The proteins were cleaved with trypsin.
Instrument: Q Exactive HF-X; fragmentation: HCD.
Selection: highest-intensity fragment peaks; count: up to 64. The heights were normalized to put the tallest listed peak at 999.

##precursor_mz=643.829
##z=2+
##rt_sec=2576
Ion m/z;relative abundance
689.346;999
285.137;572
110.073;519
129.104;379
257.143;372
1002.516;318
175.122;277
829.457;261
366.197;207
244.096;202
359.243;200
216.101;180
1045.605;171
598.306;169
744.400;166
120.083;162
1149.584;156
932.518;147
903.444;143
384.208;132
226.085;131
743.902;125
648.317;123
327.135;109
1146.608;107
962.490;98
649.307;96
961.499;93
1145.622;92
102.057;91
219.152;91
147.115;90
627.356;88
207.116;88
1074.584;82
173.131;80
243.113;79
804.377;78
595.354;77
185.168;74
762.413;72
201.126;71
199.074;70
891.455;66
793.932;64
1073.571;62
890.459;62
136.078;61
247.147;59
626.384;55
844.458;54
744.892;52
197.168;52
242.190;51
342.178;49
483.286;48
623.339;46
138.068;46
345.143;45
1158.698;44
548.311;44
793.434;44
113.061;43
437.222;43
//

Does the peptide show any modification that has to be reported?
Negative.

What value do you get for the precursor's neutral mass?
The m/z less the proton mass (1.00728), all multiplied by 2, is 1285.643 Da.

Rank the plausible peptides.
- HFVVDPGSSWR: 99%

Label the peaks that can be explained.
110.073 is imm. H; 120.083 is imm. F; 175.122 is y1; 219.152 is internal FV-CO; 247.147 is internal FV; 257.143 is a2; 285.137 is b2; 366.197 is b3-H2O; 384.208 is b3; 598.306 is b5; 689.346 is y6; 804.377 is y7; 903.444 is y8; 1002.516 is y9; 1149.584 is y10
Likely interfering peptide: NETVGNAVALANKPNFDR (3+, m/z 644.00): 244.096 is b2; 345.143 is b3; 437.222 is y3; 648.317 is y5; 890.459 is y7; 961.499 is y8; 1074.584 is y9; 1145.622 is y10